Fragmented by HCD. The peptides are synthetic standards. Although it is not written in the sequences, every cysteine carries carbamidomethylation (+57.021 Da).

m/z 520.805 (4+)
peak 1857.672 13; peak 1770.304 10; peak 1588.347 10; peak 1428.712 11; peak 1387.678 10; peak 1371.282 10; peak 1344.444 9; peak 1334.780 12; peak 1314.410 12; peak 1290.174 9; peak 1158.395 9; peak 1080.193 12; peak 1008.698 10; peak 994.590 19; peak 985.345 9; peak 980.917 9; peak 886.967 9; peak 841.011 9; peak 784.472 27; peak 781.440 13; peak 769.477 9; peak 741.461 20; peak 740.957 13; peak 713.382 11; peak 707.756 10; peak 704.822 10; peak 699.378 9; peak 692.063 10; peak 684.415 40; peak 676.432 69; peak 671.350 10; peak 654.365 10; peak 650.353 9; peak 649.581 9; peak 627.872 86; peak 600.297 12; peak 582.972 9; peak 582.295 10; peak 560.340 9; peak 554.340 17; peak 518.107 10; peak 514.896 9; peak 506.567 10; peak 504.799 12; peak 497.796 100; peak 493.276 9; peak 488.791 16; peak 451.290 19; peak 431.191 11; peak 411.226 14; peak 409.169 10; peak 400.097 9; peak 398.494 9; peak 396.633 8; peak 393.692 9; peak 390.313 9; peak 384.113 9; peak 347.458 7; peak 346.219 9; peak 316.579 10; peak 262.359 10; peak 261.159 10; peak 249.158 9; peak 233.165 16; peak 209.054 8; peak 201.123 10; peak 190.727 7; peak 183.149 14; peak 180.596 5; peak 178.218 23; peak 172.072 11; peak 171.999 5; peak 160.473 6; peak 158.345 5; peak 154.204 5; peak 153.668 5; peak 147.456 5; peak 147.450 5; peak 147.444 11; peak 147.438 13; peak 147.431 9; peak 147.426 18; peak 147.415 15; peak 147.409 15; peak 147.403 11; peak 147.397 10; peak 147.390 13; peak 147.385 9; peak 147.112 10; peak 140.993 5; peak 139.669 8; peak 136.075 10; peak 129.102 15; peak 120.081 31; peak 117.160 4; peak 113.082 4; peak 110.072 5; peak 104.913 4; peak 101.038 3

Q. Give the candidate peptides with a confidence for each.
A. GNIDISLLFIPQIMKLHK 0.99

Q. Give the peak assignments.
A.
110.072 Imm-H
120.081 Imm-F
129.102 y1-18
147.112 y1
172.072 b2
497.796 y8^2
554.340 y9^2
600.297 b6
627.872 y10^2
684.415 y11^2
713.382 b7
740.957 y12^2
741.461 y12^2 M+1
769.477 y6
784.472 y13^2
841.011 y14^2
994.590 y8

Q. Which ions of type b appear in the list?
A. b2, b6 and b7.

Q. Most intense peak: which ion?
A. At m/z 497.796 the ion is y8^2, which denotes the last 8 residues (PQIMKLHK), charge 2+.